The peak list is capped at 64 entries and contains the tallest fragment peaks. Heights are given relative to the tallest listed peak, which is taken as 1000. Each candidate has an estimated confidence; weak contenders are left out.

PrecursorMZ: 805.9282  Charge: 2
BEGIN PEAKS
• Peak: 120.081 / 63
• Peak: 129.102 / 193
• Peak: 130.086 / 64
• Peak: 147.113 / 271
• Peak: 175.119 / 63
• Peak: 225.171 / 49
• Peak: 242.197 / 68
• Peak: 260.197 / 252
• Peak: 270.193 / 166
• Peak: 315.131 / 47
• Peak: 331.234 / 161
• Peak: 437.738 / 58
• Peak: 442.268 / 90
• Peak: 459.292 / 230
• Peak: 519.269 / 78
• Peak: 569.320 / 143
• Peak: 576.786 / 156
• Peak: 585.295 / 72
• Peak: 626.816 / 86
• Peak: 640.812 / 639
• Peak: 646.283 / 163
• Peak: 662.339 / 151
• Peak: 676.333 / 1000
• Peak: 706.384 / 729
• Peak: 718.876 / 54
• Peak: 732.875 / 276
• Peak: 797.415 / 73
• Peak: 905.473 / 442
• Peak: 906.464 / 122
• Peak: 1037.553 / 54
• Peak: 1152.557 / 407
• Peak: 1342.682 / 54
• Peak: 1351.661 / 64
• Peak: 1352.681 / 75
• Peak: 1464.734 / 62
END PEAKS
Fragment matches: 129.102 [y1-H2O]; 130.086 [y1-NH3]; 147.113 [y1]; 242.197 [a2]; 260.197 [y2]; 270.193 [b2]; 315.131 [internal DQA]; 331.234 [y3]; 437.738 [b8^2]; 442.268 [y4-NH3]; 459.292 [y4]; 519.269 [b9^2]; 569.320 [b5]; 576.786 [b10^2]; 640.812 [b11^2]; 646.283 [internal PAYDQA]; 662.339 [y12-H2O^2]; 676.333 [b12^2]; 706.384 [b6]; 718.876 [y13-H2O^2]; 732.875 [b13^2]; 797.415 [parent-NH3^2]; 905.473 [y8]; 1152.557 [b10]; 1351.661 [b12]; 1464.734 [b13]
Proposed sequence: RIPMAHPAYDQAIK, 99%
Modified residues: none; Molecular formula: C72H115N21O19S; Calculated mass: 1609.8399 Da; Matched intensity: 90%; Cleavages seen: 9 of 13; Protein: Glycine--tRNA ligase alpha subunit (glyQ, A1AZF6); Protein positions: 252-265; Species: Paracoccus denitrificans; Measured neutral mass: 1609.842 Da

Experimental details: Taxon: Paracoccus denitrificans PD1222. Conditions of this sample: strain: PD1222; material: cells; time: mid-exponential phase; extract: SDS lysate, tryptic peptides (SP3). The proteins were cleaved with trypsin. MS used: Q Exactive.